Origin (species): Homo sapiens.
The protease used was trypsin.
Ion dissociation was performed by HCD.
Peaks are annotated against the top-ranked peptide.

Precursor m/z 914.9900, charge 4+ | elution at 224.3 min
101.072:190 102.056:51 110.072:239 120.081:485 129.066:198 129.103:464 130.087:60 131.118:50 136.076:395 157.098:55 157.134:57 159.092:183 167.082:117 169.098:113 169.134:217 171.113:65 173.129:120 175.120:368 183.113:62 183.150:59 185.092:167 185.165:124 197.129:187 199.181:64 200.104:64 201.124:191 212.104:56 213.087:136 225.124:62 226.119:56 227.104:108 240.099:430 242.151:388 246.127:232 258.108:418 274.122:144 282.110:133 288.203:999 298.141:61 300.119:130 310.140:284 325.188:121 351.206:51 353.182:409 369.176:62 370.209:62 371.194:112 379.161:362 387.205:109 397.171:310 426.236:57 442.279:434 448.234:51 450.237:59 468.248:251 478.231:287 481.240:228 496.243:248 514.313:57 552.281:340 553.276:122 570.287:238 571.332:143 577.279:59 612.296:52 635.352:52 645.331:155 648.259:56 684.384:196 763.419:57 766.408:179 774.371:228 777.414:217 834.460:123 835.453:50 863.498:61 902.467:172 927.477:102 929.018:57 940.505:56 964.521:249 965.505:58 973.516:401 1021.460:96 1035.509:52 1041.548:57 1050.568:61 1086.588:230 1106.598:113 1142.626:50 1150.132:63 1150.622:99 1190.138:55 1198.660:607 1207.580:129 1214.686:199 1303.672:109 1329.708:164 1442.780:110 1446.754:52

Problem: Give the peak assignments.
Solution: {"175.12": "y1 +R", "288.20": "y2 +I", "645.33": "y5 +NQD", "774.37": "y6 +E", "902.47": "y7 +K", "973.52": "y8 +A", "1086.59": "y9 +L", "1214.69": "y10 +K", "1329.71": "y11 +D", "1442.78": "y12 +L", "863.50": "y15^2 +GLL", "929.02": "y16^2 +M", "1106.60": "y19^2 +LQN", "1150.13": "y20^2 +S", "1198.66": "y21^2 +P", "964.52": "y26^3", "258.11": "b2 +EQ", "371.19": "b3 +L", "570.29": "b5 +QA", "766.41": "b7 +PV", "1041.55": "y18-NH3^2", "1190.14": "y21-NH3^2", "240.10": "b2-H2O", "353.18": "b3-H2O", "481.24": "b4-H2O", "552.28": "b5-H2O", "102.06": "a1", "282.11": "int(PDS-H2O)", "300.12": "int(PDS)", "310.14": "int(PPD)", "370.21": "int(QLQ)", "397.17": "int(PPDS)", "426.24": "int(PSLQ)", "496.24": "int(PPDSV)", "101.07": "immonium Q"}

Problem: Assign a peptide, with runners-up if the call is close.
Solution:
1. EQLQAPVPPDSVPSLQNMGLLLDKLAKENQDIR	0.99